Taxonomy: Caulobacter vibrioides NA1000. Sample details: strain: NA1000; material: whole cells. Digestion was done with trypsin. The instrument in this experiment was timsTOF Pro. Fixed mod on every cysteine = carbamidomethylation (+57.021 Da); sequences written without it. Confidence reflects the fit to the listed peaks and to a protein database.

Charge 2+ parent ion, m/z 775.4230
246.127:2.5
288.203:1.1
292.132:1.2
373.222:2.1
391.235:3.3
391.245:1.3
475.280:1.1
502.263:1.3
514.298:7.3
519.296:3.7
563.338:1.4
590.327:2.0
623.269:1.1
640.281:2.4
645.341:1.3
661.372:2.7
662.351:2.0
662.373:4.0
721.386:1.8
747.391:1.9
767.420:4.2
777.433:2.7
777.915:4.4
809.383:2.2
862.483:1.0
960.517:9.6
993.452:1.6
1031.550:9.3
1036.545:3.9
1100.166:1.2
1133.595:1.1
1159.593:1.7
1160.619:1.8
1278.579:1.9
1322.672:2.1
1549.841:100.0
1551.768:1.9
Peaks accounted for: y(2) at 288.203; y(4) at 514.298; y(5) at 661.372; y(8) at 960.517; y(9) at 1031.550; y(10) at 1159.593; y(11) at 1322.672; b(3) at 391.235; b(4) at 519.296; b(5) at 590.327; b(9) at 1036.545; b(10) at 1133.595; b(3)-H2O at 373.222; b(4)-NH3 at 502.263; p at 1549.841
Rank 1: KVYQAGELFPELR
How sure: very strong
Modifications: none; Formula: C72H112N18O20; Precursor mass error: +0.9 ppm; Explained intensity: 77%; Cleavages seen: 8 of 12; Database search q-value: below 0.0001; Organism: Caulobacter vibrioides; Measured neutral mass: 1548.831 Da; Order not fixed by the main ion series: K1-V2, G6-L8, L12-R13